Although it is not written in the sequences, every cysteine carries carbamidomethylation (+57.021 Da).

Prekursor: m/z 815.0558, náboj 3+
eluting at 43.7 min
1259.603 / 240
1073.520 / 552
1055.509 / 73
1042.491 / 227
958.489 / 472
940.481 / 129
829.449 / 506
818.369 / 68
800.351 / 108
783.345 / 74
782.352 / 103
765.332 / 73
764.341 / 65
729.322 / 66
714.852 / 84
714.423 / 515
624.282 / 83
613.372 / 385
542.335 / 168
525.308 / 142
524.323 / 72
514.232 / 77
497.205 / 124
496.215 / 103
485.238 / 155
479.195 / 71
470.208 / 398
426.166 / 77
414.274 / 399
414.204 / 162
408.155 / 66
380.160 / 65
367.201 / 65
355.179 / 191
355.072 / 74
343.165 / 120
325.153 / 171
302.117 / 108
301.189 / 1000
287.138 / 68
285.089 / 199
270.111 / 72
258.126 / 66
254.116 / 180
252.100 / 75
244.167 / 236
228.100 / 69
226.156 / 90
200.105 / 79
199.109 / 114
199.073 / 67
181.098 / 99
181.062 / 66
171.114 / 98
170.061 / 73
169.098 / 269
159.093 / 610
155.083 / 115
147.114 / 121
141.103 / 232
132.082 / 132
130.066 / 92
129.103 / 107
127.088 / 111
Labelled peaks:
147.114,y1 +K
244.167,y2 +P
301.189,y3 +G
414.274,y4 +I
542.335,y5 +Q
613.372,y6 +A
714.423,y7 +T
829.449,y8 +D
958.489,y9 +E
1073.520,y10 +D
1259.603,y11 +W
818.369,b9
129.103,y1-H2O
226.156,y2-H2O
525.308,y5-NH3
940.481,y9-H2O
1055.509,y10-H2O
228.100,b3-H2O
514.232,b6-H2O
729.322,b8-H2O
127.088,internal GP-CO
141.103,internal AP-CO
155.083,internal GP
169.098,internal AP
171.114,internal IG
181.098,internal PT-H2O
199.109,internal PT
200.105,internal QA
258.126,internal AW
287.138,internal SQA
302.117,internal WD
355.179,internal PAW
367.201,internal APTP
470.208,internal PAWD
159.093,Imm-W
First choice: STGSQAQSAPTPAWDEDTAQIGPK
Posterior probability: 99%
Modified residues: none
Chemical formula: C103H159N29O40
Calculated mass: 2442.1299 Da
Precursor error: +6.4 ppm
Intensity explained: 73%
Cleavages seen: 12 of 23
Protein: Zinc finger protein 692 (ZNF692, Q9BU19)
Protein positions: 294-317
Protein's organism: Homo sapiens
Neutral mass: 2442.146 Da

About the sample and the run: Species of origin: Homo sapiens. Fragmented by HCD.